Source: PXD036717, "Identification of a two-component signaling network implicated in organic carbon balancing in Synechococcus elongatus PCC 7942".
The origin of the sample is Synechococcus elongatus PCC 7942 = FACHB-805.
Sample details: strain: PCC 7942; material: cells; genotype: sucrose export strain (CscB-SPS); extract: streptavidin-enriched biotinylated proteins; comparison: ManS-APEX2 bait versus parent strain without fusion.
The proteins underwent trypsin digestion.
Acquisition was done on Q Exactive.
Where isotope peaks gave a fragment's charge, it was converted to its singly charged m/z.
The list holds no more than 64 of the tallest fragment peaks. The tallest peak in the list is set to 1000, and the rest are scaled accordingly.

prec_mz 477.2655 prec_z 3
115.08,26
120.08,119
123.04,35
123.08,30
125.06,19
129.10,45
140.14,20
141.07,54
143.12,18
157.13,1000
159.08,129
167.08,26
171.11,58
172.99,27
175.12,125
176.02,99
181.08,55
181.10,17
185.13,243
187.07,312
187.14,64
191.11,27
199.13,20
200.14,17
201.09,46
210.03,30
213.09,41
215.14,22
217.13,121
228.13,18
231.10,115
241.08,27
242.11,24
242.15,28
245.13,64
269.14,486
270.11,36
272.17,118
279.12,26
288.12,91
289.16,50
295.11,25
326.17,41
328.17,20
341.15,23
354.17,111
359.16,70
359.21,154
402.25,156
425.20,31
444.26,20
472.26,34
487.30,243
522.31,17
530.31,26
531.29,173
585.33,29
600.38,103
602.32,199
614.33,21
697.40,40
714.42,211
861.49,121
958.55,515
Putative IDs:
* ALGETPFNIKSPR [0.99]
PTMs: none; Chemical formula: C64H104N18O19; Calculated monoisotopic mass: 1428.7725 Da; Precursor error: +1.5 ppm; Intensity explained: 65%; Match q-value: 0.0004; Protein's organism: Synechococcus elongatus; Order not fixed by the main ion series: A1-L2, E4-T5
Labelled peaks: {"y1 +R": 175.12, "y2 +P": 272.17, "y3 +S": 359.21, "y4 +K": 487.30, "y5 +I": 600.38, "y6 +N": 714.42, "y7 +F": 861.49, "y8 +P": 958.55, "b2 +AL": 185.13, "b3 +G": 242.15, "y6-NH3": 697.40, "y11-H2O++": 614.33, "a2": 157.13, "internal-LG-CO": 143.12, "internal-GE-CO": 159.08, "internal-LG": 171.11, "internal-GE": 187.07, "internal-NI-CO": 200.14, "internal-ET-H2O": 213.09, "internal-PF-CO": 217.13, "internal-NI": 228.13, "internal-ET": 231.10, "internal-PF": 245.13, "internal-GET-H2O": 270.11, "internal-GET": 288.12, "internal-PFNI": 472.26, "imm(F)": 120.08}